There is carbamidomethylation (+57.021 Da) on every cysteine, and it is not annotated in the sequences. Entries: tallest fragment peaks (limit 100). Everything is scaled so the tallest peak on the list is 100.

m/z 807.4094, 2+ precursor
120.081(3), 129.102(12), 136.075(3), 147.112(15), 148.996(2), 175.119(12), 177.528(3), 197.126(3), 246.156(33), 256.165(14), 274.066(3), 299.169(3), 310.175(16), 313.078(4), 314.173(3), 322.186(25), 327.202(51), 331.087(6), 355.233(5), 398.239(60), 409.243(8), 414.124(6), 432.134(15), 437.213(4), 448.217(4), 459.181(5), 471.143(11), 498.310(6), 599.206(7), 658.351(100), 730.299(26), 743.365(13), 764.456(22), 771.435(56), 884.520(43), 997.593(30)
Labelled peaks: 175.119: y1+ | 246.156: y2+ | 448.217: y4+ | 658.351: y6+ | 771.435: y7+ | 884.520: y8+ | 274.066: b2+ | 331.087: b3+ | 432.134: b4+ | 730.299: b7+ | 313.078: b3-H2O+ | 414.124: b4-H2O+ | 471.143: b5-H2O+ | 599.206: b6-H2O+ | 299.169: int(GQL) | 355.233: int(QLL)
Peptide call: [Carbamyl]-DDGTGQLLLPLSDAR [probable, 85%]
Mods: carbamylation on the N-terminus | Chemical formula: C67H112N20O26 | Theoretical neutral mass: 1612.8057 Da | Explained intensity: 53% | Observed mass: 1612.804 Da

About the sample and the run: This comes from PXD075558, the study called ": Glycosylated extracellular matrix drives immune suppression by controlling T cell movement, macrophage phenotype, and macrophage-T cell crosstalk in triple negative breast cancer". The sample derives from Homo sapiens. Peptides were generated by digestion with trypsin. MS/MS acquired on Q Exactive.